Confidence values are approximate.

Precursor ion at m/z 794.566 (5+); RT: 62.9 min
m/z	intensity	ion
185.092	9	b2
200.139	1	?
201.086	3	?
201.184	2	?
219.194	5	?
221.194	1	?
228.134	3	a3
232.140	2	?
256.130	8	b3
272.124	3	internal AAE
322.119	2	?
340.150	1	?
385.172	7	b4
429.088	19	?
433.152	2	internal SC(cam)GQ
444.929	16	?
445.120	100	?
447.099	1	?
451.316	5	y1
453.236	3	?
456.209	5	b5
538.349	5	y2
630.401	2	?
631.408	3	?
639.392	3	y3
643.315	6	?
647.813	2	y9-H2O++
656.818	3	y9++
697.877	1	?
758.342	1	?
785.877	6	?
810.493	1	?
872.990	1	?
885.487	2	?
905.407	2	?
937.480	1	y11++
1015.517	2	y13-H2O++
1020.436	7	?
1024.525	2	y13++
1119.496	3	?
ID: (ac)-AAAEAANC(cam)IM(ox)EVSC(cam)GQAESSEK(itraq8)PNAEDM(ox)TSK(itraq8), probability 90%
Mods: acetylation on the N-terminus, carbamidomethylation on C8, oxidation on M10, carbamidomethylation on C14, an iTRAQ 8-plex tag on K22, oxidation on M28 and an iTRAQ 8-plex tag on K31
Chemical formula: C145[13C]14H262N44[15N]2O63S4
Theoretical neutral mass: 3967.8005 Da
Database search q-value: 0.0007
From protein: Protein arginine N-methyltransferase 1 (Prmt1, Q63009)

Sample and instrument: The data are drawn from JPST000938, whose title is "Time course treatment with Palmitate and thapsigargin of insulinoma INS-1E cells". Organism(s): Rattus rattus. Recorded for this sample: material: INS-1E insulinoma cells; strain: INS-1E. Protease used: trypsin. Note that the data were acquired on LTQ Orbitrap Velos with HCD fragmentation.